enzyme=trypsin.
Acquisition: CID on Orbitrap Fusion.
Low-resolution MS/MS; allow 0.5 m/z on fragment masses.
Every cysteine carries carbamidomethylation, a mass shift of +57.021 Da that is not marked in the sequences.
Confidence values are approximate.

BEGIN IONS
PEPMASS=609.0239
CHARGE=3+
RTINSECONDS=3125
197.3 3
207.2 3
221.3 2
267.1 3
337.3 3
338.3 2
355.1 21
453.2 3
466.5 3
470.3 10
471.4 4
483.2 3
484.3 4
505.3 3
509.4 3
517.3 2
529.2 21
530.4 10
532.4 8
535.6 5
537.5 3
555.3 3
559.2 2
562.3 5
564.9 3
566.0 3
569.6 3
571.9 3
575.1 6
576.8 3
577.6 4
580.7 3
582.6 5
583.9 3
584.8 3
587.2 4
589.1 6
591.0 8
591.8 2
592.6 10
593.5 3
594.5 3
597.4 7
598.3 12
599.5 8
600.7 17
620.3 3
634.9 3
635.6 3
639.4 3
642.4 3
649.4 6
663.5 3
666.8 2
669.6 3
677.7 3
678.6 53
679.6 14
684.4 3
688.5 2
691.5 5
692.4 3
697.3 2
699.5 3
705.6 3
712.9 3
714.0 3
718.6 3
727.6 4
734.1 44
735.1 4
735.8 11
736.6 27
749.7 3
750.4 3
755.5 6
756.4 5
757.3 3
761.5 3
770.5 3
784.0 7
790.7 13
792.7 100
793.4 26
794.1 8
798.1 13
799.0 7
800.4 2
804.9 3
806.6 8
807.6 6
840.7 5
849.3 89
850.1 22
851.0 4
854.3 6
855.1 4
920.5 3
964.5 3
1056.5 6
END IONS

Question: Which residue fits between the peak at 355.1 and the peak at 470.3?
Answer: A gap of 115.2 fits aspartate (D), residue mass 115.0.

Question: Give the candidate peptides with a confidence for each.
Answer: KLLDEGRAGENIGALLR
Match probability: 99%
Lower-ranked matches: n/a

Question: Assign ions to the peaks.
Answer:
* 355.1 = b3+
* 470.3 = b4+
* 471.4 = b4+ isotope
* 529.2 = y5+
* 530.4 = y5+ isotope
* 592.6 = b11++
* 642.4 = y6+
* 678.6 = y13++
* 735.8 = y14++
* 792.7 = y15++
* 849.3 = y16++